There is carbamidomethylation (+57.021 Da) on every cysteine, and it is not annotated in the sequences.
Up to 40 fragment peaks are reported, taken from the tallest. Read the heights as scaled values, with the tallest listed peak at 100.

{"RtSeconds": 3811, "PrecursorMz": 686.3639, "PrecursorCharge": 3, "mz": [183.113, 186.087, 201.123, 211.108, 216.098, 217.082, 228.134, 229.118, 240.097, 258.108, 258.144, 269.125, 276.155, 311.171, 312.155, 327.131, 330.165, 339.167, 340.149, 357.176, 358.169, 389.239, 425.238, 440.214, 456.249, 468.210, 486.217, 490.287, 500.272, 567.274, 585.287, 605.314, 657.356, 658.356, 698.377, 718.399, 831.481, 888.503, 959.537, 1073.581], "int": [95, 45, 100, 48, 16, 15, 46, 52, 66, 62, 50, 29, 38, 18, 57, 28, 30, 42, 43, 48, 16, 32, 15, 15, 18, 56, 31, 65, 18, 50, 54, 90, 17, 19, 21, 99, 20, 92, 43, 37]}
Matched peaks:
  186.09 int. NA
  201.12 a2+
  211.11 b2-H2O+
  216.10 int. TN
  217.08 int. DT
  228.13 int. QV
  229.12 b2+
  240.10 int. EQ-H2O
  258.11 int. EQ
  258.14 y2-H2O+
  276.16 y2+
  330.17 a3+
  339.17 int. VEQ-H2O
  340.15 b3-H2O+
  357.18 int. VEQ
  358.17 int. ATNA
  389.24 y3+
  468.21 b4-H2O+
  486.22 b4+
  490.29 y4+
  567.27 b5-H2O+
  585.29 b5+
  605.31 y5+
  698.38 b6+
  718.40 y6+
  831.48 y7+
  888.50 y8+
  959.54 y9+
  1073.58 y10+
ID: EVEQVLNATNAGLIDTLEK (confident, 99%)
Monoisotopic mass: 2056.0688 Da
Precursor error: +0.5 ppm
Intensity explained: 81%
Cleavages seen: 13 of 18
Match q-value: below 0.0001
Organism: Leishmania mexicana
Observed mass: 2056.070 Da
Residues whose order the peaks leave open: E1-V2, E3-Q4, N7-T9, E18-K19

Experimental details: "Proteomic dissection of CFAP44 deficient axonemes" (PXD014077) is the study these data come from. The sample originates from Leishmania mexicana MHOM/GT/2001/U1103. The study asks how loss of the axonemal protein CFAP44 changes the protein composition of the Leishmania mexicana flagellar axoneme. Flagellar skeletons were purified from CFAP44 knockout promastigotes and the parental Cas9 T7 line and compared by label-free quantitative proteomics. Digestion was done with trypsin. Setup: Q Exactive, HCD.